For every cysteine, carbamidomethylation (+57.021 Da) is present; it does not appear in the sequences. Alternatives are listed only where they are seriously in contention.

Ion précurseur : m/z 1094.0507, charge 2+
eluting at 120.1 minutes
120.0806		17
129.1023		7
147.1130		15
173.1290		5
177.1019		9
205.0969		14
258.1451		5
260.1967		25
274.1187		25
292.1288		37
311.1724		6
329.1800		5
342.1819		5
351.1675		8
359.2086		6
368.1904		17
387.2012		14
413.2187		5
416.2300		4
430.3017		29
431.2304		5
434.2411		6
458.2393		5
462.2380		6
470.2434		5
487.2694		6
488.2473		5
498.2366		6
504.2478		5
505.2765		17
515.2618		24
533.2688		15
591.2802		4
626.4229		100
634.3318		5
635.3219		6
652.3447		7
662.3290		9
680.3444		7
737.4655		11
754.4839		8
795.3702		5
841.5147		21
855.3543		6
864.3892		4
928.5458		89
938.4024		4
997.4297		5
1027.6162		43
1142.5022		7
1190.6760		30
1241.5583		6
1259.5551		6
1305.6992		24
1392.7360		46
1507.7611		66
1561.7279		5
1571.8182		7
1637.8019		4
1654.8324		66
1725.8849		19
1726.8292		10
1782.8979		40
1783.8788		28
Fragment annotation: y1 +K (147.1130) | y2 +L (260.1967) | y4 +GI (430.3017) | y6 +PV (626.4229) | y7 +Q (754.4839) | y8 +S (841.5147) | y9 +S (928.5458) | y10 +V (1027.6162) | y11 +Y (1190.6760) | y12 +D (1305.6992) | y13 +S (1392.7360) | y14 +D (1507.7611) | y15 +F (1654.8324) | y16 +A (1725.8849) | y17 +G (1782.8979) | b2 +GF (205.0969) | b3 +S (292.1288) | b5 +LG (462.2380) | b6 +A (533.2688) | b7 +F (680.3444) | b8 +D (795.3702) | b10 +SD (997.4297) | b12 +YV (1259.5551) | y1-H2O (129.1023) | y15-NH3 (1637.8019) | b3-H2O (274.1187) | b4-H2O (387.2012) | b6-H2O (515.2618) | b7-H2O (662.3290) | b9-H2O (864.3892) | b12-H2O (1241.5583) | a2 (177.1019) | a5 (434.2411) | a6 (505.2765) | a7 (652.3447) | int SLG (258.1451) | int SLGA (329.1800) | imm. F (120.0806)
Candidates, best first: {"GFSLGAFDSDYVSSQPVGILK": 0.99}
Mods: none
Monoisotopic mass: 2186.0895 Da
Precursor error: -1.2 ppm
Share of listed intensity explained: 82%
Neutral mass: 2186.087 Da
Order taken from the database: G1-F2, P16-V17, G18-I19

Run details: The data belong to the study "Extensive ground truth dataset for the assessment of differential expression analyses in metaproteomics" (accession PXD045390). Digestion was done with trypsin. Data were collected with HCD fragmentation on Orbitrap Exploris 480.